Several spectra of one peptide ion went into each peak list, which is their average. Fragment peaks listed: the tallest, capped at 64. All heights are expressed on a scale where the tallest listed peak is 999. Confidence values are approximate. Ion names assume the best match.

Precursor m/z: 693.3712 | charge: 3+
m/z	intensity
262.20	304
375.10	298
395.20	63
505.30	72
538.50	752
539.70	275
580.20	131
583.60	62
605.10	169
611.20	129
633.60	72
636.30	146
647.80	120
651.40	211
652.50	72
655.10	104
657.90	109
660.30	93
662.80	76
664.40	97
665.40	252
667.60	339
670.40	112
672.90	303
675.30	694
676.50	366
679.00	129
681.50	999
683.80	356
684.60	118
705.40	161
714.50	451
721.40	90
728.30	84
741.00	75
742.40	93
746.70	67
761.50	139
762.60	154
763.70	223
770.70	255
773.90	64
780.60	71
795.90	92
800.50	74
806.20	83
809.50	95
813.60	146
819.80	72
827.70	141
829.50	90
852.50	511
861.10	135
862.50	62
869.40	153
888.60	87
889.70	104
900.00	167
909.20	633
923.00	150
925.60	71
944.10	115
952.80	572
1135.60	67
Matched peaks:
y2 +SR: 262.20
y3 +L: 375.10
y4 +Y: 538.50
y5 +L: 651.40
y7 +M(ox)A: 869.40
y16^2+: 923.00
b7: 813.60
b12^2+: 679.00
b15^2+ +ALY: 852.50
b16^2+ +L: 909.20
b17^2+ +S: 952.80
b16-18^2+: 900.00
a4: 395.20
y6-17 or b13-18^2+: 705.40
b13^2+ or b6: 714.50
y5 isotope: 652.50
Proposed sequence: AYTSQYVALVLM(ox)ALYLSR (prob. 90%)
Modified residues: oxidation on M12; Molecular formula: C96H152N22O27S; Calculated mass: 2077.0918 Da; Explained intensity: 38%; Bonds covered: 9 of 17; Protein match: Probable glutamine--fructose-6-phosphate aminotransferase [isomerizing] (SPBC12C2.11, Q09740); Location: 493-510; Protein's organism: Schizosaccharomyces pombe; Order taken from the database: A1-Y2, T3-V7, A8-L11

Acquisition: The origin of the sample is Schizosaccharomyces pombe. Acquired with CID fragmentation. Expect fragment mass errors of up to 0.5 m/z.